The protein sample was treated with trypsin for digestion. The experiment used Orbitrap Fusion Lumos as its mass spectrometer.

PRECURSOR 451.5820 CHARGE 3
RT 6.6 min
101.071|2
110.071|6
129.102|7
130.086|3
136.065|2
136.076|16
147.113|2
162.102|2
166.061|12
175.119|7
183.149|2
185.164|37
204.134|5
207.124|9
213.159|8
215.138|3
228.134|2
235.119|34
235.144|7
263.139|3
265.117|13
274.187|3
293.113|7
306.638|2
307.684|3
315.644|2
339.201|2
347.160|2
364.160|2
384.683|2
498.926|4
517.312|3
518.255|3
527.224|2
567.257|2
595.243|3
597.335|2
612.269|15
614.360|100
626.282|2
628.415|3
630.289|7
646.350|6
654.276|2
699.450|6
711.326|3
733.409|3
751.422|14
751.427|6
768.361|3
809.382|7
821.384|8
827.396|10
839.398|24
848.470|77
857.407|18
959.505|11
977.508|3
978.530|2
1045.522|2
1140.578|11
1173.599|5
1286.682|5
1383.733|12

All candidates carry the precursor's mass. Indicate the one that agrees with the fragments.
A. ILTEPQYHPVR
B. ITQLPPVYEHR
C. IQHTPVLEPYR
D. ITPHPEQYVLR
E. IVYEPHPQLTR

Candidate E. The matched b and y ions number 2 for A, 2 for B, 1 for C, 2 for D and 9 for E.

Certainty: very high
Matched peaks: 614.360 (y5), 848.470 (y7), 185.164 (a2), 235.119 (int(PH)), 136.076 (imm. Y), 751.422 (y6), 265.117 (int(YE-CO)), 1140.578 (y9), 959.505 (y8-H2O), 207.124 (int(PH-CO)), 213.159 (b2), 175.119 (y1), 293.113 (int(YE)), 235.144 (int(VY-CO)), 110.071 (imm. H), 977.508 (y8), 307.684 (y5²⁺), 263.139 (int(VY)), 733.409 (y6-H2O), 517.312 (y4), 215.138 (int(LT)), 364.160 (int(EPH)), 597.335 (y5-NH3), 339.201 (int(PQL)), 101.071 (imm. Q), 527.224 (int(YEPH))